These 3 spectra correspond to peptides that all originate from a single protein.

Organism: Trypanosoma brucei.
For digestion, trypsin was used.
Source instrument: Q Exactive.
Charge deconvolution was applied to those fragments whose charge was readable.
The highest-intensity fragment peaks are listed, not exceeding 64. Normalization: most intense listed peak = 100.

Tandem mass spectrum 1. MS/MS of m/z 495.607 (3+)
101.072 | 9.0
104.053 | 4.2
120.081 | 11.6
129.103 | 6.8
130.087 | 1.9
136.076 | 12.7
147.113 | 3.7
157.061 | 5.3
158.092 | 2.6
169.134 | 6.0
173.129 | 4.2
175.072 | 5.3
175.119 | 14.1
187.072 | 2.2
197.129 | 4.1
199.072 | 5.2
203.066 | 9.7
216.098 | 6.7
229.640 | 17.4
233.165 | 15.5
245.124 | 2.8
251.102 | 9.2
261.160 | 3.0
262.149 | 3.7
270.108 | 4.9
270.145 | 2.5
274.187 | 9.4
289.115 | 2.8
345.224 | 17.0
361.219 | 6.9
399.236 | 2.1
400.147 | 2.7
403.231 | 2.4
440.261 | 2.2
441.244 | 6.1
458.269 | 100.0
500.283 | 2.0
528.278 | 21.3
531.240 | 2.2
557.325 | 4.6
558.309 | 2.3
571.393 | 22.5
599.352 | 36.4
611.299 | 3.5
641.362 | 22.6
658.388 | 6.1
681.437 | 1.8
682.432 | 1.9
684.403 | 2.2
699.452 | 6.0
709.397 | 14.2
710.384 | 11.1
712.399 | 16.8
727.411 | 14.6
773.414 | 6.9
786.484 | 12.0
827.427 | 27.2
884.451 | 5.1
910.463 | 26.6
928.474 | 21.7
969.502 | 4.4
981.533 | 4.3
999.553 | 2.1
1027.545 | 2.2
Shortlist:
  RLEEIADTVPVSR (99%)
Annotation: 175.119 y1 +R; 262.149 y2 +S; 361.219 y3 +V; 458.269 y4 +P; 229.640 y4^2; 658.388 y6 +TV; 773.414 y7 +D; 399.236 b3 +RLE; 528.278 b4 +E; 641.362 b5 +I; 712.399 b6 +A; 827.427 b7 +D; 928.474 b8 +T; 1027.545 b9 +V; 158.092 y1-NH3; 245.124 y2-NH3; 440.261 y4-H2O; 441.244 y4-NH3; 910.463 b8-H2O; 500.283 a4; 684.403 a6; 999.553 a9; 169.134 VP-CO internal; 187.072 AD internal; 197.129 VP internal

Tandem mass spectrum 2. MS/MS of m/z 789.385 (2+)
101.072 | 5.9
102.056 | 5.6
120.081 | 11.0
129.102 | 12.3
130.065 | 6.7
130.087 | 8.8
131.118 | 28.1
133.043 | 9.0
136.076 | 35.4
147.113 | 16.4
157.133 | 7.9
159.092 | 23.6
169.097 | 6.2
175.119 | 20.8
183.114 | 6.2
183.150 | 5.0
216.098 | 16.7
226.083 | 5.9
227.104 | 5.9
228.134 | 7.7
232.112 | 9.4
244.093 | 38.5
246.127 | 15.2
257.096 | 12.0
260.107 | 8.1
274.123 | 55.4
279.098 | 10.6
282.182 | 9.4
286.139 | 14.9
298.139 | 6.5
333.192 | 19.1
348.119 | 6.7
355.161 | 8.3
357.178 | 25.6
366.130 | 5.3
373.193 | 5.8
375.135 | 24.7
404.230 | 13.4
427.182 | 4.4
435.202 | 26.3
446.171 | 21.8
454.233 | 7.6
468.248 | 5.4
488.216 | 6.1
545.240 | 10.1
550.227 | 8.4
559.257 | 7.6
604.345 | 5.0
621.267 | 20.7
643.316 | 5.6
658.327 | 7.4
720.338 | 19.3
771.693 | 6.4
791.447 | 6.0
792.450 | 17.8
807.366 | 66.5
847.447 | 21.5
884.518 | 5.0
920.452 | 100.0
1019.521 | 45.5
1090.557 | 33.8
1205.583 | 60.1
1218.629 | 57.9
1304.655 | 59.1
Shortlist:
  IC(cam)VDAVLSVADMER (99%)
Annotation: 175.119 y1 +R; 435.202 y3 +ME; 550.227 y4 +D; 621.267 y5 +A; 720.338 y6 +V; 807.366 y7 +S; 920.452 y8 +L; 1019.521 y9 +V; 1090.557 y10 +A; 1205.583 y11 +D; 1304.655 y12 +V; 274.123 b2 +IC(cam); 373.193 b3 +V; 488.216 b4 +D; 559.257 b5 +A; 658.327 b6 +V; 246.127 a2; 232.112 C(cam)V-CO internal; 260.107 C(cam)V internal; 286.139 VDA internal; 375.135 C(cam)VD internal; 446.171 C(cam)VDA internal; 102.056 immonium E; 133.043 immonium C(cam)

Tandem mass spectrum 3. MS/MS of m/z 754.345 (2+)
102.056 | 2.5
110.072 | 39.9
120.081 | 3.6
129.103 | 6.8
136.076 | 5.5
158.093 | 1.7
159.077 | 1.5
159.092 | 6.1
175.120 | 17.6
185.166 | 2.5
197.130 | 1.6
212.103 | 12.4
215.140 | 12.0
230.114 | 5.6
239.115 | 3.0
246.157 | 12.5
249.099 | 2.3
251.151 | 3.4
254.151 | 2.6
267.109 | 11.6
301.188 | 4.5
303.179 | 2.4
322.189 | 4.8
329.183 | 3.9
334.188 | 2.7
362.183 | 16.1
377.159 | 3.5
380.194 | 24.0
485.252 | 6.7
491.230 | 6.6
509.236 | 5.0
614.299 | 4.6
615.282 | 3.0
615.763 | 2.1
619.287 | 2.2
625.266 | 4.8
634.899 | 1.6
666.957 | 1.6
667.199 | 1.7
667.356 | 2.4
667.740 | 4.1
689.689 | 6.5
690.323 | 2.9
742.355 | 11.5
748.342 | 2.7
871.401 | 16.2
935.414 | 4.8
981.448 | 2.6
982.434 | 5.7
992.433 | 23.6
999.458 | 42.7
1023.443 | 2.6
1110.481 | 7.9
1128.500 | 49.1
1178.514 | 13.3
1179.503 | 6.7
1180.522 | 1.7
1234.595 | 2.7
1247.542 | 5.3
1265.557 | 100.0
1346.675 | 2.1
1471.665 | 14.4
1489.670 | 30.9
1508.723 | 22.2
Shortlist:
  EIHEQEQEYFR (99%)
Annotation: 175.120 y1 +R; 322.189 y2 +F; 485.252 y3 +Y; 614.299 y4 +E; 742.355 y5 +Q; 871.401 y6 +E; 999.458 y7 +Q; 1128.500 y8 +E; 1265.557 y9 +H; 380.194 b3 +EIH; 509.236 b4 +E; 1023.443 b8; 158.093 y1-NH3; 981.448 y7-H2O; 982.434 y7-NH3; 1110.481 y8-H2O; 1247.542 y9-H2O; 362.183 b3-H2O; 491.230 b4-H2O; 619.287 b5-H2O; 102.056 a1; 215.140 a2; 239.115 HE-CO internal; 249.099 HE-H2O internal; 251.151 IH internal; 267.109 HE internal; 110.072 immonium H; 120.081 immonium F; 136.076 immonium Y

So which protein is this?
T-complex protein 1 subunit epsilon (Tb11.01.5860, Q382B2).

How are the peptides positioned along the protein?
RLEEIADTVPVSR (143-155), ICVDAVLSVADMER (184-197), EIHEQEQEYFR (272-282).

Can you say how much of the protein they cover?
38 of the 538 residues, or 7%.